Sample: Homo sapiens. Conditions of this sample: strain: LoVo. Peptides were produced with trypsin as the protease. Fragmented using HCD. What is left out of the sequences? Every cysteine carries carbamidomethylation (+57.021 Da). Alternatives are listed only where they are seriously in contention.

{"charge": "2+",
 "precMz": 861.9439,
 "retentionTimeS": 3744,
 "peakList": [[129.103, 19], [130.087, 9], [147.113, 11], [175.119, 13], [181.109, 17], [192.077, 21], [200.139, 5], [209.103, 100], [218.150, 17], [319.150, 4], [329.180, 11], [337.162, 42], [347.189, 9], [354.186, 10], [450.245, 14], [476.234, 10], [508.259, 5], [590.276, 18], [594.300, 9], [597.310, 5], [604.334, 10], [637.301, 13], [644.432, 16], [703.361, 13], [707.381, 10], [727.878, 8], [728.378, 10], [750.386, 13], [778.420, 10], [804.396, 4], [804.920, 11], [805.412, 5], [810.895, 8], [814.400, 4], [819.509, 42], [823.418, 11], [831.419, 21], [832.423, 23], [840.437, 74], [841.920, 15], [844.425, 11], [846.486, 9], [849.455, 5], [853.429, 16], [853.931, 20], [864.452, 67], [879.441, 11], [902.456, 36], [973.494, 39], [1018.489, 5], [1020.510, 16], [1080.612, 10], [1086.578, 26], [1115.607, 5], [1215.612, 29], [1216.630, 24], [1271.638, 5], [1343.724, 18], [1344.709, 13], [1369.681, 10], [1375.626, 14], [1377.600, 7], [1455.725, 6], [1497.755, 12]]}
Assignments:
- b2, 209.103
- b3, 337.162
- y9, 973.494
- y8, 902.456
- y11, 1215.612
- y10, 1086.578
- y7, 831.419
- precursor-17^2 13C, 853.931
- y1-18, 129.103
- y5, 590.276
- y2, 218.150
- a2, 181.109
- precursor-17^2, 853.429
- b6, 750.386
- y6, 703.361
- b5, 637.301
- y13-17, 1497.755
- y1, 147.113
- y3-18, 329.180
- y4, 476.234
- y12-17, 1369.681
- y3, 347.189
- y1-17, 130.087
- y2-18, 200.139
- b4, 508.259
- b3-18, 319.150
- b7-17, 804.396
- y7-17, 814.400
Plausible peptides:
- AHQK(carb)ELAAQLNEEAK | 0.95
Elemental formula: C72H119N23O26
Monoisotopic mass: 1721.8697 Da
Explained intensity: 49%
Cleavages seen: 13 of 14
Protein match: FACT complex subunit SPT16 (SUPT16H, Q9Y5B9)
Location: 476-490
Measured neutral mass: 1721.873 Da
Residues the ladder does not order: A1-H2